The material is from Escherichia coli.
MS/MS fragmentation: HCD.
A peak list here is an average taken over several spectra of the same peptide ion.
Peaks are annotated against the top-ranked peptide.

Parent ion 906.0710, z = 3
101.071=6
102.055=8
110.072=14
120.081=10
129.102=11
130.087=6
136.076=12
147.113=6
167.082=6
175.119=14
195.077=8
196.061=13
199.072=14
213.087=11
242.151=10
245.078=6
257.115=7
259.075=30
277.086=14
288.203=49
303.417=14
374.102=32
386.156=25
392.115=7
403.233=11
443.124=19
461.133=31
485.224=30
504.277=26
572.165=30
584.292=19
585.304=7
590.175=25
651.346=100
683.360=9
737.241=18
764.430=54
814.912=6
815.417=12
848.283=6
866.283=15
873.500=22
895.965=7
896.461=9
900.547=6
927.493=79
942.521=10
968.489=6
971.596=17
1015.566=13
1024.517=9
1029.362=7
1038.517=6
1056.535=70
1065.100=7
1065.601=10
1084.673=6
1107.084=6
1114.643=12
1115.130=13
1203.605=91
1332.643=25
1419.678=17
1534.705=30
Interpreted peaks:
m/z 175.119: y1
m/z 288.203: y2
m/z 403.233: y3
m/z 504.277: y4
m/z 651.346: y5
m/z 764.430: y6
m/z 927.493: y7
m/z 1056.535: y8
m/z 1203.605: y9
m/z 1332.643: y10
m/z 1419.678: y11
m/z 1534.705: y12
m/z 1038.517: y8-H2O
m/z 259.075: int. EM(ox)-H2O
m/z 277.086: int. EM(ox)
m/z 374.102: int. EM(ox)D-H2O
m/z 392.115: int. EM(ox)D
m/z 102.055: imm E
m/z 110.072: imm H
m/z 120.081: imm F
m/z 136.076: imm Y
Putative peptide: SSFHAYGREM(ox)DSEFEYLFTDLR
Match probability: 75%
Alternative assignments: SSFHAYGREM(ox)DSEFEYIFTDLR 20%